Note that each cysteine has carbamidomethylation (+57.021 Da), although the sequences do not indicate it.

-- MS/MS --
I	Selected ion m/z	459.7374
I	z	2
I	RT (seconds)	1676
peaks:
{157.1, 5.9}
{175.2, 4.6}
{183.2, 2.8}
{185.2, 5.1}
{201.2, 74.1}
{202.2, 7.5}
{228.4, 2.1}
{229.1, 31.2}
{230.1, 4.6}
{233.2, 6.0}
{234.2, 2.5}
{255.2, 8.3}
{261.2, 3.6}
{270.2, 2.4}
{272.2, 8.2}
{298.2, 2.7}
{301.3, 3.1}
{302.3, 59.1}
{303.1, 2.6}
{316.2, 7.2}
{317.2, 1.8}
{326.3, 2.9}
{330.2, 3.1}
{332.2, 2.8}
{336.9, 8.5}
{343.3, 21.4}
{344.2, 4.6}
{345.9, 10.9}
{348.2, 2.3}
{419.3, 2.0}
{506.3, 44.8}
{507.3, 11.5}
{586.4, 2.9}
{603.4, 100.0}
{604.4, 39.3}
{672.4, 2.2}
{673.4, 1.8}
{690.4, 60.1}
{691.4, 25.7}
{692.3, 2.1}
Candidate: DLSPYAPR, almost certain
Modifications: none; Calculated mass: 917.4607 Da; Mass error: -0.5 ppm; Intensity explained: 89%; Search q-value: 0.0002
Peak identities: 157.1 [y(1)-H2O] | 175.2 [y(1)] | 201.2 [a(2)] | 229.1 [b(2)] | 255.2 [y(2)-NH3] | 272.2 [y(2)] | 298.2 [b(3)-H2O] | 302.3 [y(5)++] | 316.2 [b(3)] | 326.3 [y(3)-NH3] | 336.9 [y(6)-H2O++] | 343.3 [y(3)] | 345.9 [y(6)++] | 506.3 [y(4)] | 507.3 [y(4) isotope] | 586.4 [y(5)-NH3] | 603.4 [y(5)] | 604.4 [y(5) isotope] | 672.4 [y(6)-H2O] | 690.4 [y(6)] | 691.4 [y(6) isotope]

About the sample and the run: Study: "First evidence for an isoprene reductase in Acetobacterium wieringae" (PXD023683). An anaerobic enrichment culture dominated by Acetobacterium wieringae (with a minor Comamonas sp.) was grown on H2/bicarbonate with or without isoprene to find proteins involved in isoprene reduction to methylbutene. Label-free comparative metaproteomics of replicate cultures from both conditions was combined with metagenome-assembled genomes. Sample conditions: organism: enrichment culture (Acetobacterium wieringae and Comamonas sp.); material: cells; medium: H2/bicarbonate minimal medium; treatment: isoprene; time: 10 days. Protein digestion was performed with trypsin. MS/MS on Orbitrap Fusion Lumos, fragmentation by HCD. MS2 resolution: low (0.5 m/z tolerance).